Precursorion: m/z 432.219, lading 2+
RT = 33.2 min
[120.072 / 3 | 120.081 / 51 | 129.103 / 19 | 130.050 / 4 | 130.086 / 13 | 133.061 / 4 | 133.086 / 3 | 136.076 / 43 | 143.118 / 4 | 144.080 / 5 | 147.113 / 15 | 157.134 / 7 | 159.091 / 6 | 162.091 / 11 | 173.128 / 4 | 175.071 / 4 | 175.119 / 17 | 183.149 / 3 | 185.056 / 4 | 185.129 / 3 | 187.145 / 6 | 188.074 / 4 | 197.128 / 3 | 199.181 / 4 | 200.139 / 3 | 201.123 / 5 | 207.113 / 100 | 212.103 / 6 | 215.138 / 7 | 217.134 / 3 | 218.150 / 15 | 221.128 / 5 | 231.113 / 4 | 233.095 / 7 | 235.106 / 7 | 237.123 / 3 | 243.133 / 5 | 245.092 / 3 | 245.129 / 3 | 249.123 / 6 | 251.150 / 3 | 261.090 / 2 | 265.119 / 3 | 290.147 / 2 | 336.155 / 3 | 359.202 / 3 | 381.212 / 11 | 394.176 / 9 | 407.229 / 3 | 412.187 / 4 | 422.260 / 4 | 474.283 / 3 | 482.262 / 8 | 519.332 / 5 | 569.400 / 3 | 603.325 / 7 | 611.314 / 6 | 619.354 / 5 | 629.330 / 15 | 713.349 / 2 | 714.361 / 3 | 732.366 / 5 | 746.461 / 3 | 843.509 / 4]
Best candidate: SFFTYAK (very high, 98%)
Intensity explained: 65% | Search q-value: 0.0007 | Source protein: Mitochondrial carrier homolog 1 (Mtch1, Q791T5) | Protein positions: 131-137 | Protein's organism: Mus musculus | Order not shown by the fragments: S1-F2
Fragment ions:
[120.072 / 3 "unassigned" | 120.081 / 51 "F immonium" | 129.103 / 19 "y1-H2O" | 130.050 / 4 "unassigned" | 130.086 / 13 "y1-NH3" | 133.061 / 4 "unassigned" | 133.086 / 3 "unassigned" | 136.076 / 43 "Y immonium" | 143.118 / 4 "unassigned" | 144.080 / 5 "unassigned" | 147.113 / 15 "y1" | 157.134 / 7 "unassigned" | 159.091 / 6 "unassigned" | 162.091 / 11 "unassigned" | 173.128 / 4 "unassigned" | 175.071 / 4 "unassigned" | 175.119 / 17 "unassigned" | 183.149 / 3 "unassigned" | 185.056 / 4 "unassigned" | 185.129 / 3 "unassigned" | 187.145 / 6 "unassigned" | 188.074 / 4 "unassigned" | 197.128 / 3 "unassigned" | 199.181 / 4 "unassigned" | 200.139 / 3 "y2-H2O" | 201.123 / 5 "y2-NH3" | 207.113 / 100 "a2" | 212.103 / 6 "unassigned" | 215.138 / 7 "unassigned" | 217.134 / 3 "unassigned" | 218.150 / 15 "y2" | 221.128 / 5 "internal-FT-CO" | 231.113 / 4 "internal-FT-H2O" | 233.095 / 7 "unassigned" | 235.106 / 7 "b2" | 237.123 / 3 "internal-TY-CO" | 243.133 / 5 "unassigned" | 245.092 / 3 "unassigned" | 245.129 / 3 "unassigned" | 249.123 / 6 "internal-FT" | 251.150 / 3 "unassigned" | 261.090 / 2 "unassigned" | 265.119 / 3 "internal-TY" | 290.147 / 2 "unassigned" | 336.155 / 3 "internal-TYA" | 359.202 / 3 "unassigned" | 381.212 / 11 "y3" | 394.176 / 9 "internal-FTY-H2O" | 407.229 / 3 "unassigned" | 412.187 / 4 "internal-FTY" | 422.260 / 4 "unassigned" | 474.283 / 3 "unassigned" | 482.262 / 8 "y4" | 519.332 / 5 "unassigned" | 569.400 / 3 "unassigned" | 603.325 / 7 "unassigned" | 611.314 / 6 "y5-H2O" | 619.354 / 5 "unassigned" | 629.330 / 15 "y5" | 713.349 / 2 "unassigned" | 714.361 / 3 "unassigned" | 732.366 / 5 "unassigned" | 746.461 / 3 "unassigned" | 843.509 / 4 "unassigned"]

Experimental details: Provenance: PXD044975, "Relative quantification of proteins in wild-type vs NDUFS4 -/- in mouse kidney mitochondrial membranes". Biological source: Mus musculus. Experimental condition: material: kidney mitochondrial membranes; genotype: wild type; health: healthy; time: age 4-5 weeks. Digestion protease: trypsin. Data were collected with HCD fragmentation on Q Exactive HF.